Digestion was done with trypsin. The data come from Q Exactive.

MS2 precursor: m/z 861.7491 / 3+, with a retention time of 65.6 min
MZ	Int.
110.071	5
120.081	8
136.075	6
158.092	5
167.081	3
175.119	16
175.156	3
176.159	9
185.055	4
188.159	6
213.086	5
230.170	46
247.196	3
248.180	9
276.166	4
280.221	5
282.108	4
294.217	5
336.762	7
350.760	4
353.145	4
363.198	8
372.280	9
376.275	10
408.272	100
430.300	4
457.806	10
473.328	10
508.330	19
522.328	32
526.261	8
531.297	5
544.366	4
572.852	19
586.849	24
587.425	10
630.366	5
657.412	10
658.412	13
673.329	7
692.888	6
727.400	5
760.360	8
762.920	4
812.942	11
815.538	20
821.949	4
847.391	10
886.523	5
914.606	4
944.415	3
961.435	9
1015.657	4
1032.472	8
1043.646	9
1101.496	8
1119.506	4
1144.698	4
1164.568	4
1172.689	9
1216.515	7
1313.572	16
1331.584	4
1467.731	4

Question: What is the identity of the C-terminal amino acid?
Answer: R = arginine.

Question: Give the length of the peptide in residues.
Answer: Number of residues: 18.

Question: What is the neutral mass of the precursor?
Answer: 2582.225 Da, where the mass equals 3 times (m/z − 1.00728).

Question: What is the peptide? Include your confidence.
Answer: (+229.16)-K(+229.16)LDVEEPDS(+79.97)ANSSFYSTR
Conf.: 99%

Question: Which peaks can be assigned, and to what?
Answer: y1 at 175.119, y2 at 276.166, y3 at 363.198, y4 at 526.261, y5 at 673.329, y6 at 760.360, y7 at 847.391, y8 at 961.435, y9 at 1032.472, b1 at 587.425, b1^2 at 294.217, b2^2 at 350.760, b3 at 815.538, b3^2 at 408.272, b4 at 914.606, b4^2 at 457.806, b5 at 1043.646, b5^2 at 522.328, b6 at 1172.689, b6^2 at 586.849, b8^2 at 692.888, y1-17 at 158.092, y8-17 at 944.415, y10-98 at 1101.496, y11-98 at 1216.515, y12-98 at 1313.572, b9-98^2 at 727.400, b10-98^2 at 762.920, a5 at 1015.657, a6 at 1144.698, int PD at 213.086, imm(F) at 120.081, imm(Y) at 136.075, whole tag at 230.170

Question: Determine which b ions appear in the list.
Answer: b1, b2, b3, b4, b5, b6 and b8.